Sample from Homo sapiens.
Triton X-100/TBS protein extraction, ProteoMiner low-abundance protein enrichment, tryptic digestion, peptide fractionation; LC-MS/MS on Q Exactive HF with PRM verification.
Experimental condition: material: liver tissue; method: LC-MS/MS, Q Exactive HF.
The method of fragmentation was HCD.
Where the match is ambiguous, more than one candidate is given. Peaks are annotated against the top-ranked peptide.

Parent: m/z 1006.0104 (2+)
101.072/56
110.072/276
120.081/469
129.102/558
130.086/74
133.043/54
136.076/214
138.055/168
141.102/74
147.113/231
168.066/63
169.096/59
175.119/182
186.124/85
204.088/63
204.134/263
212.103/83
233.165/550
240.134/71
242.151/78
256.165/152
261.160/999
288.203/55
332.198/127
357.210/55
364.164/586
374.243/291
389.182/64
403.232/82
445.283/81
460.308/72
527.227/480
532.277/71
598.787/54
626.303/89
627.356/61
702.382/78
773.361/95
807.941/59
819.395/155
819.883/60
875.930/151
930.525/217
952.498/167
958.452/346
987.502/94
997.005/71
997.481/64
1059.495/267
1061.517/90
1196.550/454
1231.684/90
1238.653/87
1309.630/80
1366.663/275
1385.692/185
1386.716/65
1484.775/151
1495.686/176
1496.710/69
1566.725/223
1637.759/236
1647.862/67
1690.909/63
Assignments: 147.113 is y1, 204.134 is y2, 364.164 is y3, 527.227 is y4, 626.303 is y5, 773.361 is y6, 958.452 is y8, 1059.495 is y9, 1196.550 is y10, 598.787 is y10²⁺, 1309.630 is y11, 1366.663 is y12, 1495.686 is y13, 1566.725 is y14, 1637.759 is y15, 819.395 is y15²⁺, 875.930 is y16²⁺, 261.160 is b2, 374.243 is b3, 445.283 is b4, 702.382 is b7, 1238.653 is b12, 1484.775 is b14, 1647.862 is b15, 129.102 is y1-H2O, 130.086 is y1-NH3, 186.124 is y2-H2O, 627.356 is b6-H2O, 233.165 is a2, 997.005 is precursor-H2O²⁺, 997.481 is precursor-NH3²⁺, 256.165 is int. IAA, 332.198 is int. FIA, 403.232 is int. FIAA, 101.072 is Q immonium, 110.072 is H immonium, 120.081 is F immonium, 133.043 is C(cam) immonium, 136.076 is Y immonium
Proposed sequence: LFIAAEGIHTGQFVYC(cam)GK
How sure: 99%
Modifications: carbamidomethylation on C16; Calculated mass: 2010.0033 Da; Share of listed intensity explained: 79%; Measured neutral mass: 2010.006 Da; Residues whose order the peaks leave open: L1-F2, G11-Q12